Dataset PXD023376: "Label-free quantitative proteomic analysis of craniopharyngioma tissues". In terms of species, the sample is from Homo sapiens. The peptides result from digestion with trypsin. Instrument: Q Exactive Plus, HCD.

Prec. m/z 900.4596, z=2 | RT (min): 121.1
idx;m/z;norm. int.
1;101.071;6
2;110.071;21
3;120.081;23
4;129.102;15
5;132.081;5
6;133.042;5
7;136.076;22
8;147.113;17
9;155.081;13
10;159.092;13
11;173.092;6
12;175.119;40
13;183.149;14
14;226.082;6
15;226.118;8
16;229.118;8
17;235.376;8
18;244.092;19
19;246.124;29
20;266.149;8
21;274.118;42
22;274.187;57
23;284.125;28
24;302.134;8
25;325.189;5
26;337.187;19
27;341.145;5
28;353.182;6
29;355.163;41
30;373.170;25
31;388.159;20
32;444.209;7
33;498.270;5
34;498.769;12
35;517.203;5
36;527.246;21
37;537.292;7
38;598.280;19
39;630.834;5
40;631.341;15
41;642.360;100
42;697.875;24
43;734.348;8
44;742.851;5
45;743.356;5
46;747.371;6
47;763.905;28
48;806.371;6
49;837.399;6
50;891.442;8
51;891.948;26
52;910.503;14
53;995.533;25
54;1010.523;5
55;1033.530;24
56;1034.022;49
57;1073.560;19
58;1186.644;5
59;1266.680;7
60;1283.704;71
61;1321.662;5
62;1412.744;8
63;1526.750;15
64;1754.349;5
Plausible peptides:
- SWNEPLYH[Carbamidomethyl]LVTEVR (prob. 70%)
Neutral mass: 1798.905 Da
Fragment matches: y1 +R 175.119 | y2 +V 274.187 | y7 910.503 | y8 +Y 1073.560 | y8^2 537.292 | y9 +L 1186.644 | y10 +P 1283.704 | y10^2 642.360 | y11 +E 1412.744 | y12^2 +N 763.905 | b2 +SW 274.118 | b3 +N 388.159 | b4 +E 517.203 | b12 1526.750 | y10-NH3 1266.680 | y11-H2O^2 697.875 | a2 246.124 | prec-H2O^2 891.442 | prec-NH3^2 891.948 | int NE-H2O 226.082 | int EV 229.118 | int NE 244.092 | int NEP 341.145 | imm. H 110.071 | imm. Y 136.076 | imm. W 159.092